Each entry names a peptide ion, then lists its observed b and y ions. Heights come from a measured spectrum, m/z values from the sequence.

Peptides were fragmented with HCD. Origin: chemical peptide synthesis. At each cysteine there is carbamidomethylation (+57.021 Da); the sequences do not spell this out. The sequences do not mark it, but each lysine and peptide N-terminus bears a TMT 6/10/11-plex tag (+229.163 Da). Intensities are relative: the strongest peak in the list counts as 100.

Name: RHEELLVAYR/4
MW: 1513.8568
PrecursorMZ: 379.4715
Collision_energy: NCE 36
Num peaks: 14
175.119 26 y1
261.143 1 b4+++
262.169 6 b2++
326.690 17 b3++
338.182 16 y2
386.271 4 b1
391.211 100 b4++
409.219 49 y3
447.753 40 b5++
504.295 12 b6++
508.288 17 y4
652.373 2 b3
781.415 12 b4
894.500 6 b5

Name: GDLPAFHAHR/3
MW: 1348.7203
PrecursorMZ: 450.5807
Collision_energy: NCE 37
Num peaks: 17
175.119 59 y1
260.641 30 y4++
287.192 4 b1
312.178 18 y2
334.175 6 y5++
383.215 56 y3
402.219 88 b2
418.220 4 y7++
484.264 3 b7++
515.303 100 b3
520.274 45 y4
612.355 18 b4
667.342 24 y5
683.393 50 b5
738.379 16 y6
830.461 16 b6
835.432 12 y7

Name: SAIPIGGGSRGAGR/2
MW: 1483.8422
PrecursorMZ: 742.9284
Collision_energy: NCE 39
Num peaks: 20
175.119 20 y1
232.140 1 y2
303.178 2 y3
317.202 25 b1
360.199 12 y4
388.239 100 b2
492.770 15 y11++
501.323 80 b3
516.300 2 y5
549.312 4 y12++
563.333 5 b10++
584.831 3 y13++
598.376 2 b4
655.873 15 b13++
717.375 3 y8
774.397 4 y9
984.533 29 y11
1097.617 3 y12
1168.655 2 y13
1310.738 6 b13

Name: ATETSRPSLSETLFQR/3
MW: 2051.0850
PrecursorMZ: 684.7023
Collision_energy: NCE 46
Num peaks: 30
175.119 100 y1
301.207 35 b1
303.178 13 y2
402.255 28 b2
438.243 8 b6++
450.246 13 y3
486.769 1 b7++
530.285 5 b8++
531.298 54 b3
563.330 9 y4
586.827 4 b9++
589.314 3 y10++
630.343 8 b10++
632.345 27 b4
664.378 21 y5
667.365 2 y11++
694.865 21 b11++
710.881 1 y12++
719.377 14 b5
745.388 10 b12++
793.420 7 y6
801.930 1 b13++
875.478 3 b6
876.450 3 y15++
880.452 19 y7
993.536 6 y8
1080.568 9 y9
1177.621 19 y10
1388.722 2 b11
1420.754 2 y12

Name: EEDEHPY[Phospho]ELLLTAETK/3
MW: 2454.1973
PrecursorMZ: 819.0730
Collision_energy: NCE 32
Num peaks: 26
359.213 2 b1
376.276 21 y1
435.196 6 b5++
477.323 22 y2
483.722 3 b6++
488.255 2 b2
603.282 18 b3
605.237 14 b7++
606.366 30 y3
669.758 58 b8++
677.403 38 y4
726.300 100 b9++
732.325 16 b4
778.451 65 y5
782.842 60 b10++
793.918 13 y11++
839.384 12 b11++
869.384 44 b5
889.908 3 b12++
891.535 39 y6
925.427 2 b13++
989.948 4 b14++
1004.619 16 y7
1117.703 3 y8
1246.746 3 y9
1586.828 2 y11

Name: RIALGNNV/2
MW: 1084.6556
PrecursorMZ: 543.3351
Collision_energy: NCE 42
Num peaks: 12
118.086 37 y1
232.129 45 y2
342.242 23 b4++
370.753 42 b5++
386.271 80 b1
427.774 100 b6++
484.796 25 b7++
499.355 17 b2
570.393 37 b3
683.477 16 b4
740.498 26 b5
854.541 44 b6

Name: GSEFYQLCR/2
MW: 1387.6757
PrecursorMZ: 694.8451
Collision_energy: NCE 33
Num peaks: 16
175.119 79 y1
287.192 19 b1
335.150 15 y2
374.224 14 b2
448.234 14 y3
503.266 54 b3
576.292 14 y4
650.335 100 b4
739.356 16 y5
813.398 64 b5
886.424 36 y6
941.457 93 b6
1015.467 9 y7
1054.541 43 b7
1102.499 15 y8
1214.571 23 b8

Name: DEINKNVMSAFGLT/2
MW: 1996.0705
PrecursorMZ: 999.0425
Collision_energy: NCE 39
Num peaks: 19
120.066 4 y1
233.150 6 y2
345.197 49 b1
474.240 53 b2
587.324 63 b3
636.372 97 b7++
701.367 22 b4
701.892 89 b8++
745.408 100 b9++
780.926 48 b10++
854.461 18 b11++
882.971 28 b12++
939.513 3 b13++
1058.625 5 b5
1172.668 13 b6
1271.736 5 b7
1402.776 4 b8
1489.808 3 b9
1560.846 1 b10

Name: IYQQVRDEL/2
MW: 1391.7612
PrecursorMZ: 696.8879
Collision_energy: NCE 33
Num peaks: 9
343.254 100 b1
506.318 25 b2
509.306 50 b6++
566.819 100 b7++
631.341 100 y5
634.376 25 b3
762.435 50 b4
861.503 25 b5
1050.521 75 y8

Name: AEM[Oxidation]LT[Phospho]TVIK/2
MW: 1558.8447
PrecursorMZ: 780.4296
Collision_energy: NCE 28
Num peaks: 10
301.207 29 b1
376.276 100 y1
430.250 36 b2
489.360 57 y2
577.285 12 b3
588.428 25 y3
689.476 98 y4
870.490 3 y5
1071.500 7 b7
1184.583 11 b8

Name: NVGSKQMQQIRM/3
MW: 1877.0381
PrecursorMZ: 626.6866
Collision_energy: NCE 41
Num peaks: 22
150.058 8 y1
306.159 13 y2
344.213 80 b1
419.243 10 y3
443.282 38 b2
472.800 53 b5++
500.303 22 b3
536.829 100 b6++
547.302 10 y4
587.335 16 b4
602.350 51 b7++
646.362 8 y8++
666.379 54 b8++
675.361 25 y5
689.878 7 y9++
718.389 18 y10++
730.408 40 b9++
767.923 16 y11++
786.950 13 b10++
806.401 12 y6
934.460 9 y7
1435.771 4 y10

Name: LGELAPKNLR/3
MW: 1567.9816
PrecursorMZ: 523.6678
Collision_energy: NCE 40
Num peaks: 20
175.119 70 y1
288.203 10 y2
343.254 28 b1
400.276 13 b2
402.246 7 y3
428.782 21 y5++
464.301 12 y6++
520.843 30 y7++
529.318 100 b3
584.379 18 b7++
585.364 7 y8++
613.875 43 y9++
641.400 47 b8++
642.402 67 b4
697.942 23 b9++
713.440 41 b5
856.557 24 y5
927.594 13 y6
1040.678 6 y7
1226.742 6 y9

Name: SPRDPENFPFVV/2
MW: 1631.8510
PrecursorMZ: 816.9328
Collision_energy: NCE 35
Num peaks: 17
118.086 1 y1
217.155 13 y2
317.202 16 b1
456.243 12 b6++
461.276 16 y4
513.264 34 b7++
586.799 54 b8++
608.344 4 y5
635.325 87 b9++
685.383 34 b4
708.859 100 b10++
758.393 34 b11++
911.478 7 b6
1025.521 20 b7
1172.590 22 b8
1316.663 7 y11
1416.711 8 b10

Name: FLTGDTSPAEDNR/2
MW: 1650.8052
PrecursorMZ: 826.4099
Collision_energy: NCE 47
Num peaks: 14
175.119 39 y1
289.162 100 y2
377.239 57 b1
404.189 8 y3
490.323 18 b2
533.231 1 y4
591.370 6 b3
648.392 3 b4
701.321 4 y6
763.419 16 b5
788.353 2 y7
864.466 2 b6
889.401 6 y8
951.498 2 b7